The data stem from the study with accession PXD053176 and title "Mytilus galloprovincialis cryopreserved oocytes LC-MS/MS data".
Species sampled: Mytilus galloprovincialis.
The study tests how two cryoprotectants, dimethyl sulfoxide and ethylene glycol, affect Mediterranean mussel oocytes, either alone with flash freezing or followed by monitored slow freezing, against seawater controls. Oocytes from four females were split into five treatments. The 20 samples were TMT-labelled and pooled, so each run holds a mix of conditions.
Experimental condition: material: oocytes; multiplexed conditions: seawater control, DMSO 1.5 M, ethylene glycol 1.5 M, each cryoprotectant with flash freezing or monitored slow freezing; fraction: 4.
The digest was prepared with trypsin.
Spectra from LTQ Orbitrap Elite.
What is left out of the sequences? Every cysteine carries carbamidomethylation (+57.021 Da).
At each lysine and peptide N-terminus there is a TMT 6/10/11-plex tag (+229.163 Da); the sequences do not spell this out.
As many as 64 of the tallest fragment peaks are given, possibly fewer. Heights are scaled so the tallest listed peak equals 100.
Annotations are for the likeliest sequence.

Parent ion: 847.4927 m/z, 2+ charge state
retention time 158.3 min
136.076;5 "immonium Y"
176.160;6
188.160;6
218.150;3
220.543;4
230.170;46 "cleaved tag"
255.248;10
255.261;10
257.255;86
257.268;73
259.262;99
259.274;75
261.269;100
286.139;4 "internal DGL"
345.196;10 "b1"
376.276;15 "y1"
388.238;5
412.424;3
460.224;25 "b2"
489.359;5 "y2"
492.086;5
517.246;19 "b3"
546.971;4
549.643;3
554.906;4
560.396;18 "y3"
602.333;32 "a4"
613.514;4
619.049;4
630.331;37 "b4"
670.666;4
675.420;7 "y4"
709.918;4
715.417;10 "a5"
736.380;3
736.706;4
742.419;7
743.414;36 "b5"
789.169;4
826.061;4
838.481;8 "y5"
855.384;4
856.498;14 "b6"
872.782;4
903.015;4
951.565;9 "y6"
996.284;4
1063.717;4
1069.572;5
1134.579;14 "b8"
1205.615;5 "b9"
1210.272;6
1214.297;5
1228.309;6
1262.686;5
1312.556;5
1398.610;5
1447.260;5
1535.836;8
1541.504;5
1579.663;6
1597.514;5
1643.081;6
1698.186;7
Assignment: DDGLLLYDAIK
How sure: 99%
Formula: C72[13C]8H130N14[15N]2O23 | Calculated monoisotopic mass: 1692.9704 Da | Explained intensity: 34% | Cleavages seen: 10 of 10 | Measured neutral mass: 1692.971 Da | Order not fixed by the main ion series: none